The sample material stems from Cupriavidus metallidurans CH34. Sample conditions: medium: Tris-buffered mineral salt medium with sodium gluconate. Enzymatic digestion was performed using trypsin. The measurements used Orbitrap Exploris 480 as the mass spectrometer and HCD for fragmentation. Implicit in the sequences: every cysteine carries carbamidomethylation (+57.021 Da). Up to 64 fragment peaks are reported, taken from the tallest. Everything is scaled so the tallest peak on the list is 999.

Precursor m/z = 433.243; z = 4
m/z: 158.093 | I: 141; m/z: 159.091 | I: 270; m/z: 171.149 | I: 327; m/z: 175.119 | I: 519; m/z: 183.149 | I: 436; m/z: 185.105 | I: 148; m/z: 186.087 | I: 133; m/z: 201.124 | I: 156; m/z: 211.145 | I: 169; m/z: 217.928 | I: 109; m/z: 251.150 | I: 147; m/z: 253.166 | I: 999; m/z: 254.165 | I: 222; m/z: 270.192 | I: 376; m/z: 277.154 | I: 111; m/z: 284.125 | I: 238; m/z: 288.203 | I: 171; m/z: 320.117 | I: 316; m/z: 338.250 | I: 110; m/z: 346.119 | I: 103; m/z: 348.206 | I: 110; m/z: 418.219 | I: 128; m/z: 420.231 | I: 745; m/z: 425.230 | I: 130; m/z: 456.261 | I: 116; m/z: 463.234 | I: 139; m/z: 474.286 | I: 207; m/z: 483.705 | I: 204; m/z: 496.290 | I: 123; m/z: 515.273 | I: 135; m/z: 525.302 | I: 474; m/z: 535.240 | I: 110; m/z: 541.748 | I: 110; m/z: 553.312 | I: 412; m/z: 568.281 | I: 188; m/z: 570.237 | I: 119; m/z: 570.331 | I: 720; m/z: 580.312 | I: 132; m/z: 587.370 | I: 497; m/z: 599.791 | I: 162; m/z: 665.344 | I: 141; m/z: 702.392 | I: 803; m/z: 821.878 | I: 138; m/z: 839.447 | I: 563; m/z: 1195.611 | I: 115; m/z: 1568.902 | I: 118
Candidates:
  IRPEGQPLHDLWLR: firm
Calculated mass: 1728.9424 Da | Matched intensity: 72% | Backbone bonds with an ion: 10 of 13 | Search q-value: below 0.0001 | Protein match: DUF2889 domain-containing protein (Rmet_0468, Q1LR72) | Residues: 80-93 | Protein's organism: Cupriavidus metallidurans | Observed mass: 1728.943 Da
Explained peaks:
y1-NH3 158.093
imm. W 159.091
y1 175.119
int PL-CO 183.149
int GQ 186.087
int PL 211.145
int LH 251.150
b2-NH3 253.166
b2 270.192
b5++ 277.154
int PEG 284.125
y2 288.203
int PLH 348.206
y6++ 420.231
int PLHD 463.234
y3 474.286
b4 496.290
y8++ 525.302
b5 553.312
y4-NH3 570.331
y9-H2O++ 580.312
y4 587.370
y5 702.392
y6 839.447